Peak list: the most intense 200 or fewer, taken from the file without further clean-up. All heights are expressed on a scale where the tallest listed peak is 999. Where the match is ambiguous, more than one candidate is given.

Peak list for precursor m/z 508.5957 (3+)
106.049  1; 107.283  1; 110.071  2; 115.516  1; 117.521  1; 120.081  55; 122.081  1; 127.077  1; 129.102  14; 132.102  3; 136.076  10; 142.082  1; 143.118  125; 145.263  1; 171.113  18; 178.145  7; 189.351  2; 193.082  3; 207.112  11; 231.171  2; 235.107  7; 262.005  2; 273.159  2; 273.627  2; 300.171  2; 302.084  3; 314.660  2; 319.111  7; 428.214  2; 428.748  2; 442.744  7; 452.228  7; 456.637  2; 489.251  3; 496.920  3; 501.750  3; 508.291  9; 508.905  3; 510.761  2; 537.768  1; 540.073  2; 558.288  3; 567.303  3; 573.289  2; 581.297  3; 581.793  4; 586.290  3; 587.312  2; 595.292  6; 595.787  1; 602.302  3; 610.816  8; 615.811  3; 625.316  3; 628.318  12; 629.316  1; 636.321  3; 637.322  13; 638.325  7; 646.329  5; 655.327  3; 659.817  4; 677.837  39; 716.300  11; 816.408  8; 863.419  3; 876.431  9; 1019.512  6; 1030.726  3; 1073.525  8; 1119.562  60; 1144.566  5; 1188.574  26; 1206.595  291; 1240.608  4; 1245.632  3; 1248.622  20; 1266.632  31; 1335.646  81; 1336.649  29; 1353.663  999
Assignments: 106.049 y_1 +S, 193.082 y_2 +S, 628.318 y_6, 314.660 y_6++, 876.431 y_8 +TF, 1119.562 y_10 +SR, 1206.595 y_11 +S, 1353.663 y_12 +F, 171.113 b_2 +GI, 1188.574 y_11-H2O, 595.292 y_11-NH3++, 1335.646 y_12-H2O, 300.171 b_3-H2O, 143.118 a_2, 207.112 internal-FS-CO, 235.107 internal-FS, 110.071 imm H, 120.081 imm F, 629.316 y_6 iso1, 1336.649 y_12-H2O iso1
Putative IDs:
  GIFSSRTFHRAASS | 0.90
Modifications: none
Formula: C66H102N22O20
Monoisotopic mass: 1522.7641 Da
Intensity explained: 85%
Bond coverage: 7 of 13
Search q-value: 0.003
Protein: Secretory carrier-associated membrane protein 2 (SCAMP2, O15127)
Protein's organism: Homo sapiens
Precursor neutral mass: 1522.765 Da

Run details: The specimen is from Homo sapiens. The sample: strain: CD4.221 HLA-C*03:03 transfectant; material: B cell line cells; treatment: HIV-1 NL4-3 infection; extract: HLA class I-bound peptides (W6/32 immunoprecipitation). Peptides analyzed as is, no protease digest. The mass spectrometer was Orbitrap Fusion Lumos.